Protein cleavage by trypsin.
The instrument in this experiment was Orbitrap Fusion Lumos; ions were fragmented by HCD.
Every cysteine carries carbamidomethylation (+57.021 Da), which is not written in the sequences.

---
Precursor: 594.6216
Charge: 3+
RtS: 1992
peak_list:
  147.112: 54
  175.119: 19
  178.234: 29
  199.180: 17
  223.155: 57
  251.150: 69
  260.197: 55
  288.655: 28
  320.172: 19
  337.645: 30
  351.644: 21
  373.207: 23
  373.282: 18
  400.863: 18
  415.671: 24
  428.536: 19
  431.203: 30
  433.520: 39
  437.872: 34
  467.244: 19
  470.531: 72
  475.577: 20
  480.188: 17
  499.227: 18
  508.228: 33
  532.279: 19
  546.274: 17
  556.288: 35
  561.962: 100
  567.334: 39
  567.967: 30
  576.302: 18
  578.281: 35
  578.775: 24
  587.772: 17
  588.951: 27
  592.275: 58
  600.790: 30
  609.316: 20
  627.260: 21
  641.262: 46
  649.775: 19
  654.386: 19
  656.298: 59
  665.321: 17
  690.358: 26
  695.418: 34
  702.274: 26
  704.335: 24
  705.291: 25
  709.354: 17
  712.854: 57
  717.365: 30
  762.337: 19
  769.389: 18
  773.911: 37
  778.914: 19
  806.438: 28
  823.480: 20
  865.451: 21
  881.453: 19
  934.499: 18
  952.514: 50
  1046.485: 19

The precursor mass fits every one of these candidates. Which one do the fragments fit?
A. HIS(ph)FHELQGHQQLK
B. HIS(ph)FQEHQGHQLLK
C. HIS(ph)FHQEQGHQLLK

Choice C, HIS(ph)FHQEQGHQLLK.

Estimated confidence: 99%
Assignments:
ion	m/z
y1	147.112
a2	223.155
b2	251.150
y2	260.197
b3-H3PO4	320.172
b5++	351.644
y3	373.282
b6++	415.671
b7-H3PO4++	431.203
b4-H3PO4	467.244
b7++	480.188
y9-NH3++	532.279
precursor-H3PO4+++	561.962
precursor-NH3+++	588.951
b10-H3PO4++	592.275
y10++	609.316
b10++	641.262
b11-H3PO4++	656.298
y6	695.418
b5	702.274
b11++	705.291
b12-H3PO4++	712.854
y12-H3PO4++	717.365
b13-H3PO4++	769.389
y13-H3PO4++	773.911
y7	823.480
y8-H2O	934.499
y8	952.514
b9-H3PO4	1046.485